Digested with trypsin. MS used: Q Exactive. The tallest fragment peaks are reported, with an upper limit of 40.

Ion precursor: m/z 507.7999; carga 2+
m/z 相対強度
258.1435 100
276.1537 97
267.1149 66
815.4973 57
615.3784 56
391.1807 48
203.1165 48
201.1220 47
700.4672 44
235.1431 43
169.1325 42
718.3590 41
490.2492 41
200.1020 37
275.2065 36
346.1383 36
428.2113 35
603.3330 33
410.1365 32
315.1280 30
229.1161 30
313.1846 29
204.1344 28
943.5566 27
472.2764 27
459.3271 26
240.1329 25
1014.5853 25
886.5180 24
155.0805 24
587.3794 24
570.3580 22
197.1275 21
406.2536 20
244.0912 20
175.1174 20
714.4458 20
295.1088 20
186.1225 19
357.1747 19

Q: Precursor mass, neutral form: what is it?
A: 1013.585 Da, the result of (m/z minus 1.00728) times 2.

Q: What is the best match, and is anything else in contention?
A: AGADLQALKK
Assignment confidence: 0.99
Could also be: none

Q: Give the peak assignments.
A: 275.2065 y2, 459.3271 y4, 587.3794 y5, 700.4672 y6, 815.4973 y7, 943.5566 y9, 472.2764 y9²⁺, 200.1020 b3, 315.1280 b4, 428.2113 b5, 570.3580 y5-NH3, 1014.5853 p, 244.0912 int GAD, 313.1846 int LQA, 357.1747 int DLQ

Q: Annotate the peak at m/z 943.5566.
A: What appears at m/z 943.5566 is y9, namely the last 9 residues (GADLQALKK), charge 1+.

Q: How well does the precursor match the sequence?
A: With a calculated m/z of 507.8007, the error comes to -1.7 ppm.

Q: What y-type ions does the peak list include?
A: y2, y4, y5, y6, y7 and y9.

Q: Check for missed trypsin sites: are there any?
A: Missed cleavage count: 1; located after K9.